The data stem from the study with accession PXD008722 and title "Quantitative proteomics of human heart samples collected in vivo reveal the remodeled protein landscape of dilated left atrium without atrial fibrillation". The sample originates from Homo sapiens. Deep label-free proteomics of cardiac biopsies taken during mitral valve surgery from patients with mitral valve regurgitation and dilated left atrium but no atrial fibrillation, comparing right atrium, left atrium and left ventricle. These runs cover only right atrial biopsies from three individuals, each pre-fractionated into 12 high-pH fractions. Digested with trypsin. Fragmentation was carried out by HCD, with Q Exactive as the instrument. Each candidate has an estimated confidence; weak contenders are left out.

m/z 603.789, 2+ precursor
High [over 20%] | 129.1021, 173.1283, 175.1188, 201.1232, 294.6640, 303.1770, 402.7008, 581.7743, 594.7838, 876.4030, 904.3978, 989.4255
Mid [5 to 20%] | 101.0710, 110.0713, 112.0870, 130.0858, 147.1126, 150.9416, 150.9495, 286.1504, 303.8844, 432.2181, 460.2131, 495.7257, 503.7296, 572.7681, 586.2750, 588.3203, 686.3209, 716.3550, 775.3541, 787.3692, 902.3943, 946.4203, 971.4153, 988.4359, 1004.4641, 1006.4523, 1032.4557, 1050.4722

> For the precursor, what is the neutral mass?
1205.563 Da, which is the difference m/z − 1.00728 multiplied by 2.

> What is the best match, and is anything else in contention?
* TVSDTN(deam)REQR [confident]

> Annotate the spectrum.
[(101.07, "immonium Q"), (112.09, "immonium R-NH3"), (173.13, "a2"), (175.12, "y1"), (201.12, "b2"), (286.15, "y2-NH3"), (303.18, "y2"), (402.70, "y6^2"), (432.22, "y3"), (460.21, "y7^2"), (503.73, "y8^2"), (588.32, "y4"), (594.78, "parent-H2O^2"), (686.32, "y5-NH3"), (775.35, "b7"), (787.37, "y6-NH3"), (876.40, "a8"), (902.39, "y7-NH3"), (904.40, "b8"), (988.44, "y8-H2O"), (989.43, "y8-NH3"), (1004.46, "a9"), (1006.45, "y8"), (1032.46, "b9")]